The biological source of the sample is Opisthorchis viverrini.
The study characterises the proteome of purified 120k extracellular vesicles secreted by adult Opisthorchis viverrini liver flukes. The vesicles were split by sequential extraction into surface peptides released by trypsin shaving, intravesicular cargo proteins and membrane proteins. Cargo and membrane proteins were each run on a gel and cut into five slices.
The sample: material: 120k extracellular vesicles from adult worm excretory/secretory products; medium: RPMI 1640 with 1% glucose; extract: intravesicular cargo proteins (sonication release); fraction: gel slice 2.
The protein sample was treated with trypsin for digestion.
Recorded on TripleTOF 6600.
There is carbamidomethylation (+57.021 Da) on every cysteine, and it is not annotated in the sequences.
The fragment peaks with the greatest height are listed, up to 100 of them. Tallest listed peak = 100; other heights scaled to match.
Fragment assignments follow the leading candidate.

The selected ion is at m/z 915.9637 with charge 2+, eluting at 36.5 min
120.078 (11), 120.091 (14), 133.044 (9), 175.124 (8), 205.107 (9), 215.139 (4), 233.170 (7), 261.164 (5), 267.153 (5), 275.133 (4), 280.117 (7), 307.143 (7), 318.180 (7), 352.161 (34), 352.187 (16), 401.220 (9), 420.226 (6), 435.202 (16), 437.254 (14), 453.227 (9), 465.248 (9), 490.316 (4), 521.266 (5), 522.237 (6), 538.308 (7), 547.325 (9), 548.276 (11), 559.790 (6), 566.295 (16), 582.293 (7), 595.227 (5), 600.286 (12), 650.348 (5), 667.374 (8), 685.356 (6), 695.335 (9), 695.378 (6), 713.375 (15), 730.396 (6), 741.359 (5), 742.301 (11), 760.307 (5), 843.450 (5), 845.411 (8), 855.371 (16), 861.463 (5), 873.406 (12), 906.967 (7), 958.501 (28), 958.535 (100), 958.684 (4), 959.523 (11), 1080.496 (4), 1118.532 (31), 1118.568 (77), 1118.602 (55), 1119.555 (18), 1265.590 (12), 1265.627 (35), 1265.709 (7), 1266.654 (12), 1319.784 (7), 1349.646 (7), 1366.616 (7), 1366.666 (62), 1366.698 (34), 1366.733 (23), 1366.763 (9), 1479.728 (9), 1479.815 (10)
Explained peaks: 120.078 = Imm-F, 133.044 = Imm-C(cam), 175.124 = y1, 215.139 = int IT, 233.170 = int FI-CO, 261.164 = int FI, 318.180 = int GFI, 352.161 = b3, 437.254 = a4, 465.248 = b4, 490.316 = y4, 522.237 = int ITFC, 538.308 = a5, 547.325 = y5, 548.276 = b5-H2O, 559.790 = y10^2, 566.295 = b5, 695.335 = b6-H2O, 713.375 = b6, 843.450 = y8-H2O, 845.411 = a7, 855.371 = b7-H2O, 861.463 = y8, 873.406 = b7, 906.967 = precursor-H2O^2, 958.535 = y9, 959.523 = y9 13C, 1118.568 = y10, 1119.555 = y10 13C, 1265.627 = y11, 1349.646 = y12-NH3, 1366.666 = y12, 1479.728 = y13
Best candidate: FGFITFCPSNLGTTLR
Probability correct: 99%
PTMs: only the fixed ones
Error: -0.3 ppm
Share of listed intensity explained: 57%
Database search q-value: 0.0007
Neutral mass: 1829.913 Da
Order taken from the database: F1-F3, S9-L11, T13-L15